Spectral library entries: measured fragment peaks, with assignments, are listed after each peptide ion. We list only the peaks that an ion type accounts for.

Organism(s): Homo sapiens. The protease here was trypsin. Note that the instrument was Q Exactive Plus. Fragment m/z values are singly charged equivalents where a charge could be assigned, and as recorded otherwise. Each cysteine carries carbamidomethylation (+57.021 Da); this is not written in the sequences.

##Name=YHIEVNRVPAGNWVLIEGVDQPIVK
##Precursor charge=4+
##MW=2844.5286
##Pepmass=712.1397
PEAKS
102.055 (Intensität 46) [immonium E]
129.102 (Intensität 92) [y1-H2O]
130.086 (Intensität 44) [y1-NH3]
147.113 (Intensität 102) [y1]
159.092 (Intensität 180) [immonium W]
199.181 (Intensität 63) [internal LI-CO]
215.139 (Intensität 57) [internal IE-CO]
227.175 (Intensität 44) [internal LI]
243.134 (Intensität 53) [internal IE]
246.181 (Intensität 40) [y2]
301.129 (Intensität 162) [b2]
414.213 (Intensität 60) [b3]
456.318 (Intensität 199) [y4]
567.351 (Intensität 52) [y5-NH3]
584.378 (Intensität 82) [y5]
699.404 (Intensität 144) [y6]
798.473 (Intensität 81) [y7]
855.495 (Intensität 498) [y8]
966.525 (Intensität 62) [y9-H2O]
984.536 (Intensität 345) [y9]
1011.538 (Intensität 171) [b8]
1097.622 (Intensität 151) [y10]
1210.707 (Intensität 113) [y11]
1236.644 (Intensität 54) [b11]
1350.693 (Intensität 622) [b12]
1508.778 (Intensität 327) [a13]
1519.756 (Intensität 105) [b13-NH3]
1536.771 (Intensität 934) [b13]
1607.842 (Intensität 91) [a14]
1618.821 (Intensität 53) [b14-NH3]
1635.839 (Intensität 999) [b14]
1720.919 (Intensität 30) [y16-NH3]
1748.922 (Intensität 707) [b15]
1862.006 (Intensität 101) [b16]
2048.069 (Intensität 63) [b18]
Certainty: 0.99